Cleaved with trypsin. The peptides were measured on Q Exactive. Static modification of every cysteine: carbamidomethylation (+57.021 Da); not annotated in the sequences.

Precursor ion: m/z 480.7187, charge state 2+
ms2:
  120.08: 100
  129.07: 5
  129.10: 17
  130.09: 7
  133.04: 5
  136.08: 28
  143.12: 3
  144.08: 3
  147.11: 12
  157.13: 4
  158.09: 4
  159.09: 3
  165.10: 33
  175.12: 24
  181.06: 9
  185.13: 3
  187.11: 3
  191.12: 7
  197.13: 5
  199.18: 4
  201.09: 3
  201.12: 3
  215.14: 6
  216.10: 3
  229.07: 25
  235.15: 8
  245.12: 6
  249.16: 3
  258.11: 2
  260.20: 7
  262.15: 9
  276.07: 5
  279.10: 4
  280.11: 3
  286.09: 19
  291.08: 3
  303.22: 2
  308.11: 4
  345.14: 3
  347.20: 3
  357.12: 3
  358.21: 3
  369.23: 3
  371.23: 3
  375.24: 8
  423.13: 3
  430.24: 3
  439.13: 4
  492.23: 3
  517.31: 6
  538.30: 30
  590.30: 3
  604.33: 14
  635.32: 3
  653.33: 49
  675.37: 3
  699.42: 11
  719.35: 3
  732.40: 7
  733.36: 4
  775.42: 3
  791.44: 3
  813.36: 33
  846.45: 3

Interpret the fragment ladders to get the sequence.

The precursor ion (m/z 480.7187, charge 2+) has a neutral mass of 959.423 Da.

y ladder from the C-terminus, baseline water + proton = 19.018:
y1 175.12: +156.10 = R
y2 262.15: +87.03 = S
y3 375.24: +113.09 = L/I
y4 538.30: +163.06 = Y
y5 653.33: +115.03 = D
y6 813.36: +160.03 = C(+57.02)
The last y ion falls 147.07 short of MH+, which corresponds to F

b ions in order from the N-terminus, measured from a proton (1.007):
b2 308.11: +307.10 = a gap (could be C(+57.02) + F, in either order)
b3 423.13: +115.02 = D

matched_peptide = FCDYISR; calculated_mass = 959.417 Da. Note that the steps do not separate L from I.

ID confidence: 0.99
Matched peaks:
mz,ion
175.12,y1
262.15,y2
375.24,y3
538.30,y4
653.33,y5
813.36,y6
308.11,b2
423.13,b3
158.09,y1-NH3
245.12,y2-NH3
358.21,y3-NH3
635.32,y5-H2O
280.11,a2
201.12,internal IS
276.07,internal CD
279.10,internal DY
439.13,internal CDY
120.08,immonium F
133.04,immonium C(cam)
136.08,immonium Y